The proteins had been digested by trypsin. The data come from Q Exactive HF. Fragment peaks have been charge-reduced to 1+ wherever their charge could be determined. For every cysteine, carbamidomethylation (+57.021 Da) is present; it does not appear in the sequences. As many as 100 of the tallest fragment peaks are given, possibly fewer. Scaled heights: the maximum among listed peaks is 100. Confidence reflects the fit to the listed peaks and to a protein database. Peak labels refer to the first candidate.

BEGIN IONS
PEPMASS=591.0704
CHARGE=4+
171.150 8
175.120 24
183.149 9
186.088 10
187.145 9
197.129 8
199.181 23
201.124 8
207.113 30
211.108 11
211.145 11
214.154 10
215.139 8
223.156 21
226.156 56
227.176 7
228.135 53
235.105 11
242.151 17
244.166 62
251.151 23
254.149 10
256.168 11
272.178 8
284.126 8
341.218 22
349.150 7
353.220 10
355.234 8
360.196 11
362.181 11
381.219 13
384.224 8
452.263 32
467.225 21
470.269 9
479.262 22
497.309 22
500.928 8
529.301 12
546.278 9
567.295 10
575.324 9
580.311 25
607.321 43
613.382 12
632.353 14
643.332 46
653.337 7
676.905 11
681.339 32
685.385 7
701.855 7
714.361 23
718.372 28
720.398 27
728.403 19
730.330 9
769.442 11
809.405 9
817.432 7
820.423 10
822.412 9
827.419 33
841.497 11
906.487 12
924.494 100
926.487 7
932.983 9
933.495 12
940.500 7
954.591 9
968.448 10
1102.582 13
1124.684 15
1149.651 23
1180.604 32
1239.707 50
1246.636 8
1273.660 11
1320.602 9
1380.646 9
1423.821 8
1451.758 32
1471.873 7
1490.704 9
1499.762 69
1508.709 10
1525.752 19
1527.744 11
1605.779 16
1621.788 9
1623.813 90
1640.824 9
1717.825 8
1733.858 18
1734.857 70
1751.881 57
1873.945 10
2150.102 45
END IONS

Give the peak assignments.
y2-H2O at 226.156; y2 at 244.166; b3 at 256.168; VQL internal at 341.218; QLI internal at 355.234; y3 at 381.219; b4 at 384.224; y4 at 452.263; b5 at 497.309; y5 at 567.295; y10++ at 575.324; y11++ at 632.353; PIFDAH internal at 681.339; y6 at 714.361; y8-H2O at 906.487; y8 at 924.494; y17++ at 932.983; y10 at 1149.651; y11-NH3 at 1246.636; y13 at 1451.758; y15-H2O at 1605.779; y15 at 1623.813; y16-H2O at 1733.858; y16-NH3 at 1734.857; y16 at 1751.881

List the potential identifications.
GVVQLIQGDSTNPKPIFDAHPK
Posterior probability: 99%